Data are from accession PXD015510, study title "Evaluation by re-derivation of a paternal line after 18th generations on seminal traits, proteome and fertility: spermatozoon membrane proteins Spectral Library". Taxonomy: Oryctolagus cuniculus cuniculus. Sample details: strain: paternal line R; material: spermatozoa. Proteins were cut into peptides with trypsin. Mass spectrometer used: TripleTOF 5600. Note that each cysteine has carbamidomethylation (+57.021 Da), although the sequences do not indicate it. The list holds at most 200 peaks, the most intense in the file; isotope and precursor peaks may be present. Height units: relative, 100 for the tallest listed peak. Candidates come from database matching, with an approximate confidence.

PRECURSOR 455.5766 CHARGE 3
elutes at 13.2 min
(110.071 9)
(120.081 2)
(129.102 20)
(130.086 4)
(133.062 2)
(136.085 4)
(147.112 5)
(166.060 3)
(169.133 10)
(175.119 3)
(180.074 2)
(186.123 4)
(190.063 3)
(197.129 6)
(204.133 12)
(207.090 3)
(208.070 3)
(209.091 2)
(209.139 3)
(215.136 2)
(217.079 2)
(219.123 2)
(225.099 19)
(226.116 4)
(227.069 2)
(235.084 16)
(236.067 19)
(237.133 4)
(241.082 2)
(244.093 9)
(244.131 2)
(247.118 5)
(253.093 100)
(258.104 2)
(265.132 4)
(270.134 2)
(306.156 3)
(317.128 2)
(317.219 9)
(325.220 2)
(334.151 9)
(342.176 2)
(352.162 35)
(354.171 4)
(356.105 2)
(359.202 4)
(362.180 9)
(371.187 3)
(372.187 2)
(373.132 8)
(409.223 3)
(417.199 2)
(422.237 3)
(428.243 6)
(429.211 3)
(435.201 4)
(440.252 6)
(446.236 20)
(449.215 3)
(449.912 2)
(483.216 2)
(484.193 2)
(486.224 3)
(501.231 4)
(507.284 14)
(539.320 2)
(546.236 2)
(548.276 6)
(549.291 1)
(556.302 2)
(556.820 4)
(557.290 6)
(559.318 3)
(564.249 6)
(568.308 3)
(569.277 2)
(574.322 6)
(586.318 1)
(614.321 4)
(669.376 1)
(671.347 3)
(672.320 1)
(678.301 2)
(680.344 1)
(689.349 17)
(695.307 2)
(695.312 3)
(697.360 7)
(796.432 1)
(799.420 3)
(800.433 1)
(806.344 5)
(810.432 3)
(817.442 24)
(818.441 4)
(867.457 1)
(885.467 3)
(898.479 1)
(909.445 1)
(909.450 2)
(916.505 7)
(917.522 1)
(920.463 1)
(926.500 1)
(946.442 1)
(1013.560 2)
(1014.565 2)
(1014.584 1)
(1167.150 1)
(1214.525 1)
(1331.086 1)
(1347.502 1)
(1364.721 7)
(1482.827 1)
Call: DHVPVKDQELGK
Confidence: 0.99
Molecular formula: C59H97N17O20
Theoretical neutral mass: 1363.7096 Da
Error: -1.2 ppm
Intensity explained: 67%
Backbone bonds with an ion: 9 of 11
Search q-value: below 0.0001
Precursor neutral mass: 1363.708 Da
Residues whose order the peaks leave open: D1-H2, Q8-E9
Assignments: 110.071 -> imm. H, 129.102 -> y_1-H2O, 130.086 -> y_1-NH3, 147.112 -> y_1, 169.133 -> int(VP-CO), 186.123 -> y_2-H2O, 197.129 -> int(VP), 204.133 -> y_2, 209.139 -> int(HV-CO), 225.099 -> a_2, 235.084 -> b_2-H2O, 237.133 -> int(HV), 244.093 -> int(DQ), 244.131 -> int(KD), 253.093 -> b_2, 317.219 -> y_3, 325.220 -> int(PVK), 334.151 -> b_3-H2O, 352.162 -> b_3, 372.187 -> int(KDQ), 373.132 -> int(DQE), 409.223 -> y_7 2+, 428.243 -> y_4-H2O, 440.252 -> int(PVKD), 449.215 -> b_4, 501.231 -> int(KDQE), 507.284 -> y_9 2+, 548.276 -> b_5, 556.302 -> y_5-H2O, 556.820 -> y_10 2+, 557.290 -> y_5-NH3, 568.308 -> int(PVKDQ), 574.322 -> y_5, 671.347 -> y_6-H2O, 672.320 -> y_6-NH3, 689.349 -> y_6, 799.420 -> y_7-H2O, 817.442 -> y_7, 818.441 -> y_7 isotope, 916.505 -> y_8, 1013.560 -> y_9, 1014.565 -> y_9 isotope, 1364.721 -> precursor